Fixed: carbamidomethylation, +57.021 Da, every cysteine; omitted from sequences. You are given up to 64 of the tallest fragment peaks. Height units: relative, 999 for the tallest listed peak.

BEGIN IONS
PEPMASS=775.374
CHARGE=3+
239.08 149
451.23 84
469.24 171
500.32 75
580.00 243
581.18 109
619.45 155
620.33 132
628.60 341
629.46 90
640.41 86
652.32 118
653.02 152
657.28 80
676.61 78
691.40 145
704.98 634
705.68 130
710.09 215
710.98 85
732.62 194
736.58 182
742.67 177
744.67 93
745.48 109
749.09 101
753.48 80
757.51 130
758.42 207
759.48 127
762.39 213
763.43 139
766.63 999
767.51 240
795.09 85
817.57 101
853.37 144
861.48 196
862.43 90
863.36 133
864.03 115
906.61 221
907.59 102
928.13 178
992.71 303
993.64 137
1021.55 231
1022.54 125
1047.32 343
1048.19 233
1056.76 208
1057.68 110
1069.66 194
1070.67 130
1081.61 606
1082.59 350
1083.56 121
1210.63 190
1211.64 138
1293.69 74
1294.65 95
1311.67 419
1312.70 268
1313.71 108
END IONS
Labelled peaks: y_10++ 580.00; y_5 620.33; y_11++ 628.60; b_11++ 652.32; y_6 691.40; y_18+++ 704.98; y_12++ 710.09; b_12++ 732.62; b_6 736.58; y_19+++ 742.67; y_7 762.39; y_14++ 795.09; b_14++ 817.57; y_8 861.48; y_8 M+1 862.43; y_15++ 863.36; b_8 906.61; b_8 M+1 907.59; y_16++ 928.13; y_17++ 992.71; y_9 1021.55; y_9 M+1 1022.54; b_18++ 1047.32; y_18++ 1056.76; b_9 1069.66; b_9 M+1 1070.67
Top candidate: VLKEEHAVYPHCVAALCDGR
Certainty: 99%
Modified residues: only the fixed ones; Monoisotopic mass: 2323.1202 Da; Protein's organism: Chlamydomonas reinhardtii

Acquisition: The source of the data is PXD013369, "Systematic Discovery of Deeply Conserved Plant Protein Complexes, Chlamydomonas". Biological source: Chlamydomonas reinhardtii. Experimental condition: run type: fraction series; strain: UTEX 2337 (cell wall-less); material: whole cells; extract: nuclear extract (CelLytic PN kit); method: size exclusion fractionation (BioSep-SEC-s4000), Orbitrap Fusion; fraction: 34. Peptides were produced with trypsin as the protease. Fragment m/z values are accurate only to about 0.5.